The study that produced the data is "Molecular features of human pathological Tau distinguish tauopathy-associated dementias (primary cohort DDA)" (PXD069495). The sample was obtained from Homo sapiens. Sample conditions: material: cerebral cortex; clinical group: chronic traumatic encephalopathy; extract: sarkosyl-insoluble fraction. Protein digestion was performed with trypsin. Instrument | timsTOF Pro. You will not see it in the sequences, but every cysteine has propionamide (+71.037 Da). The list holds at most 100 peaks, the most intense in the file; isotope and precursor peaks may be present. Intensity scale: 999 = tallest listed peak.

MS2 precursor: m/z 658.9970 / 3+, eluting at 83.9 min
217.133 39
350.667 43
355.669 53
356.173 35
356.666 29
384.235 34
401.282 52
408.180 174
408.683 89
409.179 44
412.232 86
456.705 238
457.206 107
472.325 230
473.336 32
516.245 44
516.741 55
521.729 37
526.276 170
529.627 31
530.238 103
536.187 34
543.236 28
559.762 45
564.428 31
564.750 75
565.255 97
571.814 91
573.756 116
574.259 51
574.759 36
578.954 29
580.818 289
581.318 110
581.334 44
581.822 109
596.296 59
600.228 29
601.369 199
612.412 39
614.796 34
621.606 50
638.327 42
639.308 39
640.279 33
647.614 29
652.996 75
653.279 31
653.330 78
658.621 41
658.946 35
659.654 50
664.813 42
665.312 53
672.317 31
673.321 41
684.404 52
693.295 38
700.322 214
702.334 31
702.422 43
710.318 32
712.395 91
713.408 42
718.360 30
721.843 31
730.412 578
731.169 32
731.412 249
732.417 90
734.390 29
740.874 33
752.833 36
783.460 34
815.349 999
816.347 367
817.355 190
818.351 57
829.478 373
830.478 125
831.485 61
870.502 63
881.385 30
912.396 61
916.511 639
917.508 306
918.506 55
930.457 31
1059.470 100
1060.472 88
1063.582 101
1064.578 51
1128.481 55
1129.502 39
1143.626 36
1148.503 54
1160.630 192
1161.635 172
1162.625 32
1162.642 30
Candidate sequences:
* RPSANCDPFSVT[+27.9949]EALIR (prob. 90%)
Calculated monoisotopic mass: 1973.9629 Da
Precursor mass error: +3.2 ppm
Matched intensity: 80%
Bond coverage: 11 of 16
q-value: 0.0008
Residues the ladder does not order: R1-A4, L15-R17
Explained peaks:
b6^2 350.67
a4 384.24
y3 401.28
b7^2 408.18
b7^2 13C 408.68
b4 412.23
b8^2 456.71
b8^2 13C 457.21
y4 472.33
b9-NH3^2 521.73
b5 526.28
b9^2 530.24
b10-H2O^2 564.75
b10-H2O^2 13C 565.26
y10-H2O^2 571.81
b10^2 573.76
b10^2 13C 574.26
b10^2 13C2 574.76
y10^2 580.82
y10^2 13C 581.32
y10^2 13C2 581.82
y5 601.37
y11^2 638.33
precursor-H2O^3 653.00
precursor-H2O^3 13C 653.33
b6 700.32
y6-H2O 712.40
y6 730.41
y6 13C 731.41
y6 13C2 732.42
b7 815.35
b7 13C 816.35
b7 13C2 817.36
y7 829.48
y7 13C 830.48
y7 13C2 831.49
b8 912.40
y8 916.51
y8 13C 917.51
y8 13C2 918.51
b9 1059.47
b9 13C 1060.47
y9 1063.58
y9 13C 1064.58
b10-H2O 1128.48
y10 1160.63
y10 13C 1161.64
y10 13C2 1162.64